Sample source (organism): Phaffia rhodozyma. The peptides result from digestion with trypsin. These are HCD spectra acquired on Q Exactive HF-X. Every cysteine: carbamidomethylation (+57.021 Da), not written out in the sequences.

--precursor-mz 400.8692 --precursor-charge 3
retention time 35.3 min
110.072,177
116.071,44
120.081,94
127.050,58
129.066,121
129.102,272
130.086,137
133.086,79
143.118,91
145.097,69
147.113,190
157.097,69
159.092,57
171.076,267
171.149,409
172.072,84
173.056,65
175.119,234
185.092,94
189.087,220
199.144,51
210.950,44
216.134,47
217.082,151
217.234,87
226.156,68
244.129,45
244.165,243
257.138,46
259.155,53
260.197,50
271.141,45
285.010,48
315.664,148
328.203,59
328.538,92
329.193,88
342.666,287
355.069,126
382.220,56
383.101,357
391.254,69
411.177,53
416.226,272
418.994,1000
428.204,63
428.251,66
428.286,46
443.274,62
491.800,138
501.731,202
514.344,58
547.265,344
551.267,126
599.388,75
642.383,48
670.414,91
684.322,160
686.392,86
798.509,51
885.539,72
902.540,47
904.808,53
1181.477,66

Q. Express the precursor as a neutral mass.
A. With 1.00728 as the proton mass, (m/z − 1.00728) × 3 = 1199.586 Da.

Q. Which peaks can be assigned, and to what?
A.
y1 175.119
y3 329.193
y4 416.226
y5 547.265
y6 684.322
y6++ 342.666
y9++ 501.731
y10++ 551.267
b2 199.144
a2 171.149
int. VGN 271.141
immonium H 110.072
immonium F 120.081

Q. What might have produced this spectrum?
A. VVGNFHMSPGR - 99%

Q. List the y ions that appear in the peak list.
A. y1, y3, y4, y5, y6, y9 and y10.

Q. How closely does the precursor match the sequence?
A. We calculate m/z 400.8696, so the error is -1.0 ppm.